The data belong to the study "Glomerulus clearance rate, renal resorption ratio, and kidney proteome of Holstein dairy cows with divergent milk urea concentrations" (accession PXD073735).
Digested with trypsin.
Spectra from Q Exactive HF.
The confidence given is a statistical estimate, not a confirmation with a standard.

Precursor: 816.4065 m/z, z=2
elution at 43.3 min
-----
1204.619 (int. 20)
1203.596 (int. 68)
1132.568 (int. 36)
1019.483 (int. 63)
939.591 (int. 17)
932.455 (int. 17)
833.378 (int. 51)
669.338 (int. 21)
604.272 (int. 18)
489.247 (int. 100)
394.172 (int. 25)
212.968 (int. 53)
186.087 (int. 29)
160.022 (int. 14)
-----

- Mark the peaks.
  y4 489.247, y5 604.272, y7 833.378, y8 932.455, y9 1019.483, y10 1132.568, y11 1203.596, b2 186.087

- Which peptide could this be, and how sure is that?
  GQGSVALSVTQDPAC(+71.04)K
Confidence in the match: 0.99
Runners-up: nothing close

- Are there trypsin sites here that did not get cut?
  None present.

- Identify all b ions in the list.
  b2.

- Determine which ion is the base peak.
  What appears at m/z 489.247 is y4, namely the last 4 residues (PACK), charge 1+.

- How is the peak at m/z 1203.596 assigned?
  m/z 1203.596 = y11; the last 11 residues (ALSVTQDPACK), charge 1+.